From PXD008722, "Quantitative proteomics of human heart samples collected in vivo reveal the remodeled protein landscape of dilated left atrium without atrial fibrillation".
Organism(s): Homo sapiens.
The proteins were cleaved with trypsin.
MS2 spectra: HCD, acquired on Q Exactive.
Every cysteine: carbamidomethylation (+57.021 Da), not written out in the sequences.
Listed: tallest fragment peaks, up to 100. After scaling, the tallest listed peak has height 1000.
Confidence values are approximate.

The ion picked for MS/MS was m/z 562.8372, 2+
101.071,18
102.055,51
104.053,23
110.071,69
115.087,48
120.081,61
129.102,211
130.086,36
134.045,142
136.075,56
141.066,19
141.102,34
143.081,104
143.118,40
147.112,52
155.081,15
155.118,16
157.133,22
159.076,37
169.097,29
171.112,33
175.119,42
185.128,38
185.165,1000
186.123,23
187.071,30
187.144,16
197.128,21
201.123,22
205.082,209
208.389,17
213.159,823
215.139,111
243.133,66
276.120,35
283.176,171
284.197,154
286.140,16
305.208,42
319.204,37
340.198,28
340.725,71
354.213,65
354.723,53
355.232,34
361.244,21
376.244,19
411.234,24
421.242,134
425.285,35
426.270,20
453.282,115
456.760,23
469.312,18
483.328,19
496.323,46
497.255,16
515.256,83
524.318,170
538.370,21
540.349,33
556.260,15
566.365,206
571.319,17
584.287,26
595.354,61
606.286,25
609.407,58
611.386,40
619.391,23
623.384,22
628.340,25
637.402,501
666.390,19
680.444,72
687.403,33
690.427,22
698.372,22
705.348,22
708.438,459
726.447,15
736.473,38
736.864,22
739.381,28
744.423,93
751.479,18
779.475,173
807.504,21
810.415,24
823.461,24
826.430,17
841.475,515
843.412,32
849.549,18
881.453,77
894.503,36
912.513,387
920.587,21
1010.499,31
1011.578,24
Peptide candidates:
1. IVAPGKGILAAD (0.99)
Elemental formula: C51H89N13O15 | Precursor error: -0.2 ppm | Intensity explained: 59% | Bonds covered: 11 of 11 | Residues whose order the peaks leave open: none
Ions assigned:
internal AA-CO	115.087
y1	134.045
internal AP-CO	141.102
internal AA	143.081
internal VA-CO	143.118
internal PG	155.081
internal LA-CO	157.133
internal AP	169.097
internal VA	171.112
internal LA	185.128
a2	185.165
internal GK	186.123
y2-H2O	187.071
y2	205.082
b2	213.159
y3	276.120
internal PGK	283.176
b3	284.197
internal PGKG	340.198
internal APGK	354.213
internal GILA	355.232
y9²⁺	421.242
b9²⁺	425.285
internal PGKGI	453.282
y10²⁺	456.760
b11²⁺	496.323
a6	538.370
b6	566.365
b7	623.384
y7	687.403
b8	736.473
y8	744.423
y9-H2O	823.461
y9	841.475
b9	849.549
y10-H2O	894.503
y10	912.513
b10	920.587
y11	1011.578